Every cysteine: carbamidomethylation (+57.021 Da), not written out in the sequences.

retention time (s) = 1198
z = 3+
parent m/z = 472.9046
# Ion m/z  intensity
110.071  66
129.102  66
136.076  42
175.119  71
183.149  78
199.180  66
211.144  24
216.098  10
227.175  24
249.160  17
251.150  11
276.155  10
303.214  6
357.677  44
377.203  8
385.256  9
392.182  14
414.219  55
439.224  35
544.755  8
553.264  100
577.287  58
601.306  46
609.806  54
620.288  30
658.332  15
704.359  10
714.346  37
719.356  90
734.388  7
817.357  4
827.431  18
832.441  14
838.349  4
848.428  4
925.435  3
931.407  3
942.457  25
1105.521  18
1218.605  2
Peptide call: TPIYDLHCNKR
Estimated probability: 0.99
Formula: C61H97N19O18S
Matched intensity: 65%
Bonds covered: 9 of 10
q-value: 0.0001
Explained peaks:
* 553.264 = y8^2
* 183.149 = internal-PI-CO
* 175.119 = y1
* 110.071 = imm. H
* 577.287 = y4
* 414.219 = y6^2
* 609.806 = y9^2
* 357.677 = y5^2
* 136.076 = imm. Y
* 714.346 = y5
* 439.224 = y10^3
* 942.457 = y7
* 211.144 = internal-PI
* 827.431 = y6
* 1105.521 = y8
* 658.332 = y10^2
* 392.182 = internal-IYD
* 251.150 = internal-LH
* 544.755 = y8-NH3^2
* 303.214 = y2
* 925.435 = y7-NH3
* 1218.605 = y9

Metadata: Derived from Homo sapiens. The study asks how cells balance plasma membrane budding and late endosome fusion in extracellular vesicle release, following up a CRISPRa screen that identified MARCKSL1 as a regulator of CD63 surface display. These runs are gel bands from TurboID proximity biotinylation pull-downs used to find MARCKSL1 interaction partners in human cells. Proteins were digested with trypsin. Ion dissociation was performed by HCD.